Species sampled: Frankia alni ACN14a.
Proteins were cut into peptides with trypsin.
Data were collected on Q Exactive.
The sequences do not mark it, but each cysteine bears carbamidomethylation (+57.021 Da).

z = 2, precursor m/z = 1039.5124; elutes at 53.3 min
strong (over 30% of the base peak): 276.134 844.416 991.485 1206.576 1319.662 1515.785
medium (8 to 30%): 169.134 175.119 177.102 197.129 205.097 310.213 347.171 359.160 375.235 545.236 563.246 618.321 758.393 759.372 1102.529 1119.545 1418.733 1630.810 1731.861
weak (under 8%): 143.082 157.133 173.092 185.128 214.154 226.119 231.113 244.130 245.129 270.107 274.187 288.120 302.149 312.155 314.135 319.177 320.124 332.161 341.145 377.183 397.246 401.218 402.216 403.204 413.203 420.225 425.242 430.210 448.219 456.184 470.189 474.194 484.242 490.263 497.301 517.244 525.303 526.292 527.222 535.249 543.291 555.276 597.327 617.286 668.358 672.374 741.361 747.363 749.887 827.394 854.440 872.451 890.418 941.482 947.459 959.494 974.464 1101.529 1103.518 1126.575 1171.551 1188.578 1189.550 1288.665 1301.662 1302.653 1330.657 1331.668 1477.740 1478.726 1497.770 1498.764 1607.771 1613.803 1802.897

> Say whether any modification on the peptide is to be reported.
None.

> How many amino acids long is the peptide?
19 residues long.

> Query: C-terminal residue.
That is arginine (R).

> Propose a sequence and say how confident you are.
GFAATDPVLSQFPEQDTVR - 99%

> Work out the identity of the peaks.
143.082 (int AA); 169.134 (int PV-CO); 173.092 (int AT); 175.119 (y1); 177.102 (a2); 197.129 (int PV); 205.097 (b2); 226.119 (int AAT-H2O); 244.130 (int AAT); 245.129 (int FP); 270.107 (int ATD-H2O); 274.187 (y2); 276.134 (b3); 288.120 (int ATD); 310.213 (int PVL); 312.155 (int DPV); 314.135 (int TDP); 319.177 (a4); 347.171 (b4); 359.160 (int AATD); 375.235 (y3); 397.246 (int PVLS); 413.203 (int TDPV); 420.225 (a5); 425.242 (int DPVL); 430.210 (b5-H2O); 448.219 (b5); 470.189 (int PEQD); 490.263 (y4); 525.303 (int PVLSQ); 535.249 (a6); 545.236 (b6-H2O); 563.246 (b6); 618.321 (y5); 672.374 (int PVLSQF); 741.361 (b8-H2O); 747.363 (y6); 749.887 (y13-NH3++); 758.393 (y13++); 759.372 (b8); 827.394 (y7-NH3); 844.416 (y7); 854.440 (b9-H2O); 872.451 (b9); 941.482 (b10-H2O); 974.464 (y8-NH3); 991.485 (y8); 1101.529 (y9-H2O); 1119.545 (y9); 1189.550 (y10-NH3); 1206.576 (y10); 1301.662 (y11-H2O); 1319.662 (y11); 1331.668 (b13); 1418.733 (y12); 1497.770 (y13-H2O); 1498.764 (y13-NH3); 1515.785 (y13); 1630.810 (y14); 1731.861 (y15); 1802.897 (y16)

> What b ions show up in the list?
b2, b3, b4, b5, b6, b8, b9 and b13.

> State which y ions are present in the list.
y1, y2, y3, y4, y5, y6, y7, y8, y9, y10, y11, y12, y13, y14, y15 and y16.